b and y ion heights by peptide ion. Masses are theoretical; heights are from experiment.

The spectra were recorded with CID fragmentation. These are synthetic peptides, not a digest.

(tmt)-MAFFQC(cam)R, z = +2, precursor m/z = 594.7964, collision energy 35
	175.119 | 8% <y1>
	335.150 | 7% <y2>
	361.211 | 54% <b1>
	432.248 | 53% <b2>
	463.208 | 8% <y3>
	579.316 | 95% <b3>
	610.277 | 25% <y4>
	726.385 | 81% <b4>
	757.345 | 50% <y5>
	828.382 | 100% <y6>
	854.443 | 91% <b5>
	1014.474 | 27% <b6>

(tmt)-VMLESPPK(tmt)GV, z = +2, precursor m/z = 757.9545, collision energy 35
	329.239 | 27% <b1>
	460.279 | 31% <b2>
	471.777 | 1% <y7^2>
	528.319 | 1% <y8^2>
	532.366 | 5% <y3>
	573.363 | 29% <b3>
	593.839 | 2% <y9^2>
	629.418 | 18% <y4>
	670.904 | 38% <b8^2>
	699.415 | 49% <b9^2>
	702.406 | 69% <b4>
	726.471 | 100% <y5>
	789.438 | 53% <b5>
	813.503 | 57% <y6>
	886.491 | 1% <b6>
	942.546 | 25% <y7>
	1055.630 | 20% <y8>
	1186.670 | 34% <y9>
	1340.801 | 2% <b8>

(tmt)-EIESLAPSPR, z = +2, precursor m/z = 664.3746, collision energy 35
	264.150 | 1% <y5^2>
	272.172 | 6% <y2>
	359.204 | 53% <y3>
	456.257 | 32% <y4>
	472.297 | 23% <b2>
	485.272 | 3% <y9^2>
	527.294 | 26% <y5>
	601.339 | 66% <b3>
	640.378 | 18% <y6>
	688.371 | 30% <b4>
	727.410 | 67% <y7>
	801.456 | 46% <b5>
	856.452 | 27% <y8>
	872.493 | 100% <b6>
	969.536 | 57% <y9>
	1056.578 | 20% <b8>
	1153.630 | 5% <b9>

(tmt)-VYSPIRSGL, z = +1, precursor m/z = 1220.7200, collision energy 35
	432.257 | 4% <y4>
	492.302 | 58% <b2>
	545.341 | 2% <y5>
	579.334 | 100% <b3>
	642.393 | 30% <y6>
	676.387 | 6% <b4>
	729.425 | 22% <y7>
	789.471 | 53% <b5>
	892.489 | 19% <y8>
	945.572 | 74% <b6>
	1032.604 | 24% <b7>
	1089.625 | 36% <b8>

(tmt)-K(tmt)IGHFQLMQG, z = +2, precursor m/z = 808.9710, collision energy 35
	335.138 | 1% <y3>
	448.222 | 7% <y4>
	521.334 | 11% <b5^2>
	576.281 | 2% <y5>
	585.363 | 58% <b6^2>
	587.428 | 14% <b1>
	641.905 | 83% <b7^2>
	700.512 | 6% <b2>
	707.426 | 75% <b8^2>
	723.349 | 5% <y6>
	757.534 | 18% <b3>
	771.455 | 100% <b9^2>
	860.408 | 2% <y7>
	894.593 | 7% <b4>
	917.430 | 2% <y8>
	1030.514 | 4% <y9>
	1041.661 | 7% <b5>
	1169.719 | 3% <b6>
	1282.804 | 1% <b7>
	1413.844 | 1% <b8>

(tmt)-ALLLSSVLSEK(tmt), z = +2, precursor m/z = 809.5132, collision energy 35
	301.207 | 28% <b1>
	376.276 | 37% <y1>
	414.291 | 56% <b2>
	505.318 | 19% <y2>
	527.375 | 92% <b3>
	592.350 | 68% <y3>
	640.460 | 70% <b4>
	705.434 | 72% <y4>
	727.492 | 38% <b5>
	804.503 | 7% <y5>
	814.524 | 12% <b6>
	891.535 | 42% <y6>
	913.592 | 23% <b7>
	978.567 | 100% <y7>
	1026.676 | 44% <b8>
	1091.651 | 70% <y8>
	1113.708 | 12% <b9>
	1204.735 | 38% <y9>
	1242.751 | 10% <b10>
	1317.819 | 23% <y10>

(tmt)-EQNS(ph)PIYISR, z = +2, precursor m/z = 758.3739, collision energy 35
	262.151 | 4% <y2>
	359.213 | 7% <b1>
	375.235 | 15% <y3>
	487.271 | 10% <b2>
	538.298 | 29% <y4>
	601.314 | 13% <b3>
	651.382 | 3% <y5>
	748.435 | 100% <y6>
	768.313 | 2% <b4>
	915.434 | 4% <y7>
	978.450 | 22% <b6>
	1029.476 | 4% <y8>
	1141.513 | 19% <b7>
	1157.535 | 2% <y9>
	1254.597 | 7% <b8>
	1341.629 | 2% <b9>

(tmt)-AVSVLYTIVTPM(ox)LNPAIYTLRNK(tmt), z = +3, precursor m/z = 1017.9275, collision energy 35
	376.276 | 27% <y1>
	400.276 | 9% <b2>
	487.308 | 18% <b3>
	586.376 | 36% <b4>
	604.372 | 9% <y8^2>
	652.898 | 27% <y9^2>
	699.460 | 55% <b5>
	709.919 | 9% <y10^2>
	766.462 | 9% <y11^2>
	839.979 | 9% <y12^2>
	860.552 | 18% <y5>
	862.524 | 45% <b6>
	888.506 | 100% <y13^2>
	939.029 | 55% <y14^2>
	963.571 | 100% <b7>
	988.564 | 82% <y15^2>
	1023.615 | 9% <y6>
	1045.106 | 27% <y16^2>
	1076.655 | 27% <b8>
	1095.630 | 45% <y17^2>
	1175.724 | 45% <b9>
	1177.161 | 45% <y18^2>
	1207.736 | 9% <y8>
	1233.703 | 45% <y19^2>
	1276.771 | 45% <b10>
	1281.732 | 18% <b21^2>
	1283.237 | 18% <y20^2>
	1304.789 | 36% <y9>
	1326.753 | 27% <y21^2>
	1338.753 | 9% <b22^2>
	1376.288 | 18% <y22^2>
	1418.832 | 27% <y10>
	1776.004 | 18% <y13>
	1877.052 | 18% <y14>

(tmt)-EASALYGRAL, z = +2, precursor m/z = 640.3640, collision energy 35
	203.139 | 2% <y2>
	359.213 | 18% <b1>
	382.227 | 1% <y7^2>
	416.262 | 6% <y4>
	430.250 | 12% <b2>
	461.261 | 2% <y9^2>
	517.282 | 11% <b3>
	539.298 | 100% <b8^2>
	574.817 | 26% <b9^2>
	579.325 | 10% <y5>
	588.319 | 24% <b4>
	692.409 | 8% <y6>
	701.403 | 49% <b5>
	763.446 | 8% <y7>
	850.478 | 18% <y8>
	864.466 | 22% <b6>
	921.488 | 35% <b7>